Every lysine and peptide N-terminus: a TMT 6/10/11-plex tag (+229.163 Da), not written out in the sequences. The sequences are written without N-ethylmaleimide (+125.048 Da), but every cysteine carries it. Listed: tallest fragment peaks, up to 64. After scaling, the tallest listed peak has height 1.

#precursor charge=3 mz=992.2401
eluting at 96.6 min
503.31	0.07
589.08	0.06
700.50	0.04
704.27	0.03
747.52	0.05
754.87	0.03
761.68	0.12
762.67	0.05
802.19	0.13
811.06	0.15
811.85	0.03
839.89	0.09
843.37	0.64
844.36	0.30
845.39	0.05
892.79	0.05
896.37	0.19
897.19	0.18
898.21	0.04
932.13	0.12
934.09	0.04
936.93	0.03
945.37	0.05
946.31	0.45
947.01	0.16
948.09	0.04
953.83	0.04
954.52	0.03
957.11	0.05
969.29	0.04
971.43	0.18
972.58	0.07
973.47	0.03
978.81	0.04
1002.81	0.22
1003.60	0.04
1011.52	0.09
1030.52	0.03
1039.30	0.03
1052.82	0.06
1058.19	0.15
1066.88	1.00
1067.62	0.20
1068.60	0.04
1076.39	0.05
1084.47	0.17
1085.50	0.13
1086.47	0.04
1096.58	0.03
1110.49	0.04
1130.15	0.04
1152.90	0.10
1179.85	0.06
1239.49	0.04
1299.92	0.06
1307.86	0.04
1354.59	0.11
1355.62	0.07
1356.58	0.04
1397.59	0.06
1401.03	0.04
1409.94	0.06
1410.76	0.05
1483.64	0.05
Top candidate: LKPEQLGD(-h2o)ISVGNVLQPGAGAIMAR - 0.25 / LKPE(-h2o)QLGDISVGNVLQPGAGAIMAR - 0.10 / other - 0.65
Same sequence; the site is what is uncertain.
Precursor neutral mass: 2973.698 Da
Peak labels (top candidate): 843.37 [y9]; 971.43 [y10]; 1084.47 [y11]; 1354.59 [y14]; 700.50 [b2]; 811.06 [b11²⁺]; 839.89 [b12²⁺]; 896.37 [b13²⁺]; 946.31 [b14²⁺]; 1002.81 [b15²⁺]; 1066.88 [b16²⁺]; 1299.92 [b22²⁺]; 1067.62 [y11-NH3]; 761.68 [b10²⁺ or y16-H2O²⁺]; 844.36 [y9 13C]; 972.58 [y10 13C]; 1068.60 [y11-NH3 13C]; 1085.50 [y11 13C]; 1355.62 [y14 13C]

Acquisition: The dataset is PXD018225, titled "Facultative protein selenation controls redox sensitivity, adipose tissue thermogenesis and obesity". The specimen is from Mus musculus. The proteins had been digested by trypsin. Acquisition details: instrument LTQ Orbitrap Velos, fragmentation CID. Expect fragment mass errors of up to 0.5 m/z.